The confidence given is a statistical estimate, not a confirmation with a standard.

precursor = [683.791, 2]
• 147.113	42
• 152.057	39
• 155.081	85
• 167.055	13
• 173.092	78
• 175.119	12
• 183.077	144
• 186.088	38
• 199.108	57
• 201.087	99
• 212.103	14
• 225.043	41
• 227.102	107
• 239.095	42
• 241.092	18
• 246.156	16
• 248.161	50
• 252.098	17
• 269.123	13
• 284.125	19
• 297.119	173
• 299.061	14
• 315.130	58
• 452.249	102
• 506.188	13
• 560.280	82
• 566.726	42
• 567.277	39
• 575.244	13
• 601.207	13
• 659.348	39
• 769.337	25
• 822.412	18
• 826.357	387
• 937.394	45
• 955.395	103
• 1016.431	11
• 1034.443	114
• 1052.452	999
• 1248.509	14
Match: EANPEGSDDGFTK 99%
PTMs: none
Elemental formula: C56H83N15O25
Calculated monoisotopic mass: 1365.5685 Da
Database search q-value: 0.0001
Species: Caenorhabditis elegans
Measured neutral mass: 1365.567 Da
Order not fixed by the main ion series: E1-A2, S7-D8, G10-F11
Fragment annotation:
147.113 → y(1)
248.161 → y(2)
452.249 → y(4)
567.277 → y(5)
769.337 → y(7)
826.357 → y(8)
955.395 → y(9)
1052.452 → y(10)
201.087 → b(2)
315.130 → b(3)
937.394 → y(9)-H2O
1034.443 → y(10)-H2O
575.244 → y(11)-NH3^2+
183.077 → b(2)-H2O
297.119 → b(3)-H2O
173.092 → a(2)
186.088 → int AN
199.108 → int PE-CO
212.103 → int NP
227.102 → int PE
284.125 → int PEG
601.207 → int PEGSDD

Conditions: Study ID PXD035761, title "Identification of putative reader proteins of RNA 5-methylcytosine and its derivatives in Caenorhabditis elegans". Taxonomy: Caenorhabditis elegans. RNA pulldown study to find proteins that read 5-methylcytosine (m5C) and its oxidised derivatives (hm5C, hm5Cm, f5C) in C. elegans. Biotinylated RNA baits carrying modified cytosines in single-strand, double-strand and loop contexts were incubated with whole-worm lysates from gravid adults, with beads-only and unmodified-C baits as controls, in biological triplicate. The sample: material: whole worm lysate, RNA bait pulldown; time: gravid adult; medium: NGM plates with E. coli HB101. The proteins were cleaved with trypsin. For these measurements the instrument was Q Exactive. Fragment peaks have been charge-reduced to 1+ wherever their charge could be determined.